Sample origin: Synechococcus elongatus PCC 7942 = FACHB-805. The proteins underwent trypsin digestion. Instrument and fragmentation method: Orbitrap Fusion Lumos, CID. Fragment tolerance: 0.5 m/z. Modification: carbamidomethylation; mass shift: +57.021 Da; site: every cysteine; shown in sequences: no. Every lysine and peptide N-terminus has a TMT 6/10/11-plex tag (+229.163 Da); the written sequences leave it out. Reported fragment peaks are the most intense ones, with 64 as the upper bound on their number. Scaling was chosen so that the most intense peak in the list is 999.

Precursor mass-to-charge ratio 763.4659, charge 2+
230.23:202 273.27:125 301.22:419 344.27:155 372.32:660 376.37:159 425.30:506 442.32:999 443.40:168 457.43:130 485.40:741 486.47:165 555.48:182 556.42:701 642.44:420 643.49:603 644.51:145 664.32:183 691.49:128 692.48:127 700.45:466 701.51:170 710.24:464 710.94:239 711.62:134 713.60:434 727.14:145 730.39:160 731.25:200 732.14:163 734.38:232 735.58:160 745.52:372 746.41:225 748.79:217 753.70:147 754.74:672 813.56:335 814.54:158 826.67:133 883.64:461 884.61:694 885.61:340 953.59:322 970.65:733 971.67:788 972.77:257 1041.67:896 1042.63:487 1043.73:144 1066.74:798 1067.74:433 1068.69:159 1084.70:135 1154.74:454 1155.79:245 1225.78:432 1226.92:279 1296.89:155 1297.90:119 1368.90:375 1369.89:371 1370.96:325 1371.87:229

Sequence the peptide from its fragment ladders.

From precursor m/z 763.4659 and charge 2+, the neutral mass comes to 1524.917 Da.

y series, read from the C-terminus, beginning at water plus a proton (19.018):
y ion 442.32: +423.30 = a gap (residues unknown)
y ion 555.48: +113.16 = L/I
y ion 642.44: +86.96 = S
y ion 713.60: +71.16 = A
y ion 826.67: +113.07 = L/I
y ion 883.64: +56.97 = G
y ion 970.65: +87.01 = S
y ion 1041.67: +71.02 = A
y ion 1154.74: +113.07 = L/I
y ion 1225.78: +71.04 = A
How far from the last y ion to MH+? 300.14 = A with the terminal +229.16

We read the b series from the N-terminus, starting from a proton (1.007):
b1 301.22: +300.21 = A with the terminal +229.16
b2 372.32: +71.10 = A
b3 485.40: +113.08 = L/I
b4 556.42: +71.02 = A
b5 643.49: +87.07 = S
b6 700.45: +56.96 = G
b7 813.56: +113.11 = L/I
b8 884.61: +71.05 = A
b9 971.67: +87.06 = S
b10 1084.70: +113.03 = L/I
From the last b ion to the whole peptide (MH+, less water): 423.21 = a gap (residues unknown)

These steps get as far as AALASGLASL[423.30], leaving the gaps open. Each L may be isoleucine.

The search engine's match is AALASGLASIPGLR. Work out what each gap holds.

423.30 Da is PGLR, whose residues add up to 423.259.
Its calculated mass is 1524.919 Da, and the precursor gives 1524.917.

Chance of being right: 99%
Peak annotations:
y4: 442.32
y5: 555.48
y6: 642.44
y7: 713.60
y8: 826.67
y9: 883.64
y10: 970.65
y11: 1041.67
y12: 1154.74
y13: 1225.78
b1: 301.22
b2: 372.32
b3: 485.40
b4: 556.42
b5: 643.49
b6: 700.45
b7: 813.56
b8: 884.61
b9: 971.67
b10: 1084.70
b10-H2O: 1066.74
a1: 273.27
a2: 344.27
a3: 457.43
b9-H2O or y10-NH3: 953.59
precursor-H2O(2+): 754.74
y4+i: 443.40
b3+i: 486.47
b5+i: 644.51
b6+i: 701.51
b7+i: 814.54
b8+i: 885.61
b9+i: 972.77
y11+i: 1042.63
b10-H2O+i: 1067.74
y12+i: 1155.79
y13+i: 1226.92